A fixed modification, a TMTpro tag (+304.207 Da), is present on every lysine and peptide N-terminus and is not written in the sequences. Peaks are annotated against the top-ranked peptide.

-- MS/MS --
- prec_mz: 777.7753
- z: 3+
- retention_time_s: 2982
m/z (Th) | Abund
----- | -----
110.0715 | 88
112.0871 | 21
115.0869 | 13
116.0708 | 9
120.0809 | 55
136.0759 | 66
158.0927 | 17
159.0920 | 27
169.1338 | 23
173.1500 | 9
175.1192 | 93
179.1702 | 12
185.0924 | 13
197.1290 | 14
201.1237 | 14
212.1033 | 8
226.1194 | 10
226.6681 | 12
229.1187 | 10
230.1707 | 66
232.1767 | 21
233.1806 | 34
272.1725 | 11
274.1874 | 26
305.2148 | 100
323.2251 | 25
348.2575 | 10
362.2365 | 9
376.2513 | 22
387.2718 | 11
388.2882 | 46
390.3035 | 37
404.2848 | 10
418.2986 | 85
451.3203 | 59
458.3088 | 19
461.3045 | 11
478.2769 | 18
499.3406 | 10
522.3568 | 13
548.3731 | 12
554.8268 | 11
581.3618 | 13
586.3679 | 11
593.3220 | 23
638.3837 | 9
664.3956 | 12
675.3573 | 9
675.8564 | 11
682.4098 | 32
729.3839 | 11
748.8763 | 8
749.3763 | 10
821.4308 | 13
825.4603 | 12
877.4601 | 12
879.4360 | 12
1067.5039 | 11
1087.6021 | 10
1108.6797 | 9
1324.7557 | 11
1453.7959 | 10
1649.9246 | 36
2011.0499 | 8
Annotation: 175.1192 = y_1, 272.1725 = y_2, 1108.6797 = y_7, 1324.7557 = y_9, 1453.7959 = y_10, 1649.9246 = y_12, 825.4603 = y_12^2+, 418.2986 = b_1, 581.3618 = b_2, 682.4098 = b_3, 158.0927 = y_1-NH3, 664.3956 = b_3-H2O, 390.3035 = a_1, 112.0871 = R-NH3 immonium, 120.0809 = F immonium, 136.0759 = Y immonium, 305.2148 = cleaved tag
Suggested sequence: IYTPVEESSIGKFPR, probability 99%
Monoisotopic mass: 2330.3131 Da
Bonds covered: 8 of 14
Protein match: Anaphase-promoting complex subunit 10 (ANAPC10, Q9UM13)
Location: 158-172
Species: Homo sapiens
Precursor neutral mass: 2330.304 Da
Stretches of unproven order: P4-V5, E7-S8, S9-F13

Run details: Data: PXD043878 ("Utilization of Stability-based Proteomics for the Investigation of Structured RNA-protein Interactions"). Organism: Homo sapiens. Sample details: strain: LNCaP; material: nuclear lysate. The protein sample was treated with trypsin for digestion. Peptides were fragmented with HCD and the spectra were recorded on Orbitrap Exploris 480.